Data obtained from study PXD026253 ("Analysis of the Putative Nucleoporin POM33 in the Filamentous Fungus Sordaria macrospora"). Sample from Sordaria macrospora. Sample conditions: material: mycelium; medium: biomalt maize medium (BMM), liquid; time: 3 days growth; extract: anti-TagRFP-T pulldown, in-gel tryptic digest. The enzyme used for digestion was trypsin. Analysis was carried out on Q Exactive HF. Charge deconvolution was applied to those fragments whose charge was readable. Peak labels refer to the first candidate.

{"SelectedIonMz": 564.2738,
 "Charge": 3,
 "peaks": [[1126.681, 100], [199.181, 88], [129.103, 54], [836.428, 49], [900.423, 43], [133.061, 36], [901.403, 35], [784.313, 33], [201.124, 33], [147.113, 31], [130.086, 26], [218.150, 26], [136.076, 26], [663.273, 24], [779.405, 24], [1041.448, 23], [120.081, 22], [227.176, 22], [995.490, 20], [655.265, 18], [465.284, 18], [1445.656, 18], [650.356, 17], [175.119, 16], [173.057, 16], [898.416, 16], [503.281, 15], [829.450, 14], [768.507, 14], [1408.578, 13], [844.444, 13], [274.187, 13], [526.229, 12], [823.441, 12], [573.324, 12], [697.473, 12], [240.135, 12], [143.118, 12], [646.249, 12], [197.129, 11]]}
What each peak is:
ion	m/z
y1+ +K	147.113
y2+ +A	218.150
y5+ +DGL	503.281
y6+ +F	650.356
y7+ +E	779.405
b4+	526.229
b5+ +E	655.265
b6+ +E	784.313
b8+ +KE	1041.448
y1-H2O+	129.103
y1-NH3+	130.086
y2-NH3+	201.124
imm. F	120.081
Ranked matches:
#1 [Gln->pyro-Glu]-QREEEEKEFDGLAK, fairly high
Mods: cyclisation to pyroglutamate on the N-terminus
Elemental formula: C72H111N19O28
Precursor mass error: +8.8 ppm
Explained intensity: 33%
Bond coverage: 8 of 13
Residues the ladder does not order: Q1-E4, D10-L12